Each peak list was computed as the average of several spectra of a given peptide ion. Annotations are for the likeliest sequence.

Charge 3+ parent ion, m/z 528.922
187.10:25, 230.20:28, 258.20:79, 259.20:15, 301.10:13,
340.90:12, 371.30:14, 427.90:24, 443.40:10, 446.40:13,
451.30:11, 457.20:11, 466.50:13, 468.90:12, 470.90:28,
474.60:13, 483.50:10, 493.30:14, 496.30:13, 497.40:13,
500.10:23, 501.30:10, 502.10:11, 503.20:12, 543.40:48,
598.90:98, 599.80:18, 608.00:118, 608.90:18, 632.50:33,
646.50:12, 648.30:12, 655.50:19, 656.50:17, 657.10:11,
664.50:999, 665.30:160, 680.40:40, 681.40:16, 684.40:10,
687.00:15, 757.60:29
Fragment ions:
664.50  y10²⁺
608.00  y9²⁺
598.90  y9-H2O²⁺
258.20  b2
543.40  y8²⁺
680.40  y5
757.60  y11²⁺
230.20  a2
500.10  b4
681.40  y5 iso1
501.30  b4 iso1
Proposed peptide: AWLEM[Oxidation]EEPHWLK [very strong]
Formula: C74H105N17O20S | Monoisotopic mass: 1583.7443 Da | Intensity explained: 71% | Organism: Escherichia coli

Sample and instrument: In terms of species, the sample is from Escherichia coli. MS2 fragmentation method: CID. Expect fragment mass errors of up to 0.5 m/z.